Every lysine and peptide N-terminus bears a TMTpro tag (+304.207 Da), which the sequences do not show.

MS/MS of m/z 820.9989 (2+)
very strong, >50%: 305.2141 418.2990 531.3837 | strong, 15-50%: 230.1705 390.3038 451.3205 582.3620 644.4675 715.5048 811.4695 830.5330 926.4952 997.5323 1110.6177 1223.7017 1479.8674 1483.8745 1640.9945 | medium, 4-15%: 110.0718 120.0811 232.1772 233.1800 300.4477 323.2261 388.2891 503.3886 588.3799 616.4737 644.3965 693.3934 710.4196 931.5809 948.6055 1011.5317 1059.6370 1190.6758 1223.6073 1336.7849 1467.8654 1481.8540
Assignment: ILIADTQMK
Estimated confidence: very strong
Modifications: only the fixed ones
Elemental formula: C61[13C]14H131N13[15N]4O20S
Error: +0.3 ppm
From protein: Titin (TTN, Q8WZ42)
Residues: 26566-26574
Organism: Homo sapiens
Fragment assignments: b1 = 418.2990 | b2 = 531.3837 | tag ion = 305.2141 | a1 = 390.3038 | y1 = 451.3205 | b3 = 644.4675 | b5 = 830.5330 | y4 = 811.4695 | y6 = 997.5323 | y2 = 582.3620 | parent = 1640.9945 | b4 = 715.5048 | y8 = 1223.7017 | y5 = 926.4952 | y7 = 1110.6177 | b7 = 1059.6370 | y3 = 710.4196 | b6 = 931.5809 | a2 = 503.3886 | a3 = 616.4737 | b8 = 1190.6758 | y3-NH3 = 693.3934

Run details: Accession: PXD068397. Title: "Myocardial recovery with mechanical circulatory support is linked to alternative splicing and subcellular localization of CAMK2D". Sample from Homo sapiens. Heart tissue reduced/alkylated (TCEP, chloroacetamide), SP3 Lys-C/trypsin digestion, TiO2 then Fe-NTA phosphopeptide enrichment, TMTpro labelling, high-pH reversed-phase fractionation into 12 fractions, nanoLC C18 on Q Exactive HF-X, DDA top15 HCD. Proteolysis was carried out with trypsin. Analysis was carried out on Q Exactive HF-X. Multiply charged fragments may be listed at their singly charged m/z, since the data were charge-deconvoluted.